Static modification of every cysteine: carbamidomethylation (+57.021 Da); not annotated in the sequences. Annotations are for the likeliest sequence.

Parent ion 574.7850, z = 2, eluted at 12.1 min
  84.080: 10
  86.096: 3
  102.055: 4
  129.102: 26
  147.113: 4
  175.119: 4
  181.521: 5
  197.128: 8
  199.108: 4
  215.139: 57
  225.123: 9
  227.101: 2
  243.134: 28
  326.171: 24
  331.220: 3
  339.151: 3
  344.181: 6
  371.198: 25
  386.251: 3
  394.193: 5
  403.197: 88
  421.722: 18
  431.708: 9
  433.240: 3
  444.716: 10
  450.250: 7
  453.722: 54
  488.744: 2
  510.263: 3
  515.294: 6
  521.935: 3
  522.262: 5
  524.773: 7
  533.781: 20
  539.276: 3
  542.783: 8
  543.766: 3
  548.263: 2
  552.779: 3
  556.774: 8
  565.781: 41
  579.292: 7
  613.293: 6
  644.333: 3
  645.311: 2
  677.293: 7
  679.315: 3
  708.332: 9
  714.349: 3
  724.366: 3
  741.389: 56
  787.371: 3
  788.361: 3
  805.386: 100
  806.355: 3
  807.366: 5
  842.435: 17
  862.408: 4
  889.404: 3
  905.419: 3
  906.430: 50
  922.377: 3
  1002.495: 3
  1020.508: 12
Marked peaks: 84.080 [immonium K-NH3]; 86.096 [immonium L/I]; 102.055 [a1]; 129.102 [y1-H2O]; 147.113 [y1]; 199.108 [internal TP]; 215.139 [a2]; 225.123 [b2-H2O]; 227.101 [internal PE]; 243.134 [b2]; 326.171 [b3-H2O]; 344.181 [b3]; 371.198 [y6-CH4SO²⁺]; 386.251 [y3-CH4SO]; 394.193 [y6-H2O²⁺]; 403.197 [y6²⁺]; 421.722 [y7-CH4SO²⁺]; 444.716 [y7-H2O²⁺]; 450.250 [y3]; 453.722 [y7²⁺]; 510.263 [y8²⁺]; 515.294 [y4-CH4SO]; 542.783 [precursor-CH4SO²⁺]; 565.781 [precursor-H2O²⁺]; 579.292 [y4]; 644.333 [y5-CH4SO]; 708.332 [y5]; 741.389 [y6-CH4SO]; 787.371 [y6-H2O]; 788.361 [y6-NH3]; 805.386 [y6]; 842.435 [y7-CH4SO]; 889.404 [y7-NH3]; 906.430 [y7]; 1002.495 [y8-NH3]
Interpretation: EITPEEM[Oxidation]RK
Match confidence: almost certain, 99%
Alternative assignments: none
Modifications: oxidation on M7 | Theoretical neutral mass: 1147.5543 Da | Bonds covered: 7 of 8 | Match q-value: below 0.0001 | Source protein: Serine aminopeptidase S33 domain-containing protein (TGME49_286580, S8F5C0) | Protein's organism: Toxoplasma gondii | Precursor neutral mass: 1147.555 Da
Another precursor seems to contribute: KIVEEDTNAK (2+), giving 433.240 [y4]; 548.263 [y5]; 806.355 [y7]; 905.419 [y8]

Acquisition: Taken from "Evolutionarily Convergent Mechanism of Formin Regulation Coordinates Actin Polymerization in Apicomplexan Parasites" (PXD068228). In terms of species, the sample is from Toxoplasma gondii ME49. Sample details: strain: ME49; extract: in-gel tryptic digest. The digesting enzyme was trypsin. Run on Orbitrap Eclipse.